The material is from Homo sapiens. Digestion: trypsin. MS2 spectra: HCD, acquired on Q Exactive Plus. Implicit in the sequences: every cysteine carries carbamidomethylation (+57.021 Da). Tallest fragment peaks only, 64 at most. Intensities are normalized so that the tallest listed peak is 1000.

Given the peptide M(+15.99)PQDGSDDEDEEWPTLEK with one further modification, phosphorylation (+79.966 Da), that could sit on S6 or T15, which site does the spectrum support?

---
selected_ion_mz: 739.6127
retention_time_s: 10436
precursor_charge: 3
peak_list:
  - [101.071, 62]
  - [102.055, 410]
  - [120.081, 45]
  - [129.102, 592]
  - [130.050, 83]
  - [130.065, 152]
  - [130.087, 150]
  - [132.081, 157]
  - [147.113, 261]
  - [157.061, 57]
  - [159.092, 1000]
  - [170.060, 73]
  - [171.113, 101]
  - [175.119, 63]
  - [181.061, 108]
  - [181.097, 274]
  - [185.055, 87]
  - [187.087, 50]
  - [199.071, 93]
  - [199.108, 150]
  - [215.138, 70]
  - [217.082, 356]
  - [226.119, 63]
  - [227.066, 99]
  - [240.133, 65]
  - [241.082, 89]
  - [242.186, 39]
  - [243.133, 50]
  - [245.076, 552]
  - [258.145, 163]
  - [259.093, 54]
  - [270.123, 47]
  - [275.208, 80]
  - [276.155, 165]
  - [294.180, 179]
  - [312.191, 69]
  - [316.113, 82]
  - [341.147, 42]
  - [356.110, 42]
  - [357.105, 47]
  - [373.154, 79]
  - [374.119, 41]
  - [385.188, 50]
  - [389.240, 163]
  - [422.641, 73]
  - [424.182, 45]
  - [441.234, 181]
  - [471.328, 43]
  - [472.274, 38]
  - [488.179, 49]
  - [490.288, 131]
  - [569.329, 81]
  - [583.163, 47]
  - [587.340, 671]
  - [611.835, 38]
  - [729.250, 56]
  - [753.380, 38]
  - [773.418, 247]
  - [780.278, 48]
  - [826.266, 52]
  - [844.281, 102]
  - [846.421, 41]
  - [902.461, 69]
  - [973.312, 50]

S6 carries the modification: M(+15.99)PQDGS(+79.97)DDEDEEWPTLEK. Looking at y4 at 490.288, y5 at 587.340 and y6 at 773.418, the match is with S6, not with T15.

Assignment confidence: 0.99
Fragment annotation: immonium W (159.09), y5 (587.34), y1-18 (129.10), immonium E (102.06), b2-64 (181.10), y1 (147.11), y6 (773.42), PTLE internal (441.23), PTL-18 internal (294.18), y2 (276.16), y3 (389.24), y2-18 (258.15), y1-17 (130.09), y4 (490.29), b8-98 (844.28), y5-18 (569.33), b3 (373.15), PTL internal (312.19), y7 (902.46), immonium Q (101.07), b7-98 (729.25), b9-98 (973.31), WPT internal (385.19), b4 (488.18), b4-64 (424.18), EDE-18 internal (356.11), PQD internal (341.15), EDE internal (374.12), y4-18 (472.27)